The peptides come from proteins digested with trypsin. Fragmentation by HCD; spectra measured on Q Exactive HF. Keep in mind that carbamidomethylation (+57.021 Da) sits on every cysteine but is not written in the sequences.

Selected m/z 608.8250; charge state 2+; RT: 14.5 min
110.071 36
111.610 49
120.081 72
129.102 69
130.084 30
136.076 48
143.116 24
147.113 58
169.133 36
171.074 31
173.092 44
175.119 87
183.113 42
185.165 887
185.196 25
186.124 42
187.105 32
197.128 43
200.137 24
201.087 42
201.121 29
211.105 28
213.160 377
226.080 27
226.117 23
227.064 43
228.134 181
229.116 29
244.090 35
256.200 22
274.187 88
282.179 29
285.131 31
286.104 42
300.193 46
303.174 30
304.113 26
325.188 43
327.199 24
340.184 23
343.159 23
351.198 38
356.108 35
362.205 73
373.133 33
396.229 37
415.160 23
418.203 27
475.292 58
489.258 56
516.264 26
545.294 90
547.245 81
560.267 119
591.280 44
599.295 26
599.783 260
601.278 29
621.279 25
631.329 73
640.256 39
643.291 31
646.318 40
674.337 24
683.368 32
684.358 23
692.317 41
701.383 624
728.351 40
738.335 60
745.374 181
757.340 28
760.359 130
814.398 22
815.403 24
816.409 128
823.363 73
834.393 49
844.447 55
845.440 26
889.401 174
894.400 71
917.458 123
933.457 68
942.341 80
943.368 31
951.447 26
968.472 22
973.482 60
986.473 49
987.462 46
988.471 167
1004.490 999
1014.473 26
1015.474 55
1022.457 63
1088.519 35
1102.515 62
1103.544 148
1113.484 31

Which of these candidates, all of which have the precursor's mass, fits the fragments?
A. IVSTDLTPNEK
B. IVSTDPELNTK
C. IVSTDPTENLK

Which one? B, IVSTDPELNTK. In terms of matched b and y ions, the counts are 10 for A, 12 for B and 10 for C.

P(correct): 0.99
Annotation: 1004.490 = y9, 185.165 = a2, 701.383 = y6, 213.160 = b2, 1103.544 = y10, 816.409 = y7, 917.458 = y8, 362.205 = y3, 129.102 = y1-18, 147.113 = y1, 475.292 = y4, 986.473 = y9-18, 987.462 = y9-17, 300.193 = b3, 286.104 = internal-STD-18, 351.198 = y6(2+), 683.368 = y6-18, 130.084 = y1-17, 282.179 = b3-18, 304.113 = internal-STD, 516.264 = b5, 340.184 = internal-PEL, 684.358 = y6-17
Probably co-isolated: INVENVEENR (2+, m/z 608.30): 175.119 = y1, 228.134 = b2, 418.203 = y3, 547.245 = y4, 646.318 = y5, 760.359 = y6, 889.401 = y7, 988.471 = y8, 1102.515 = y9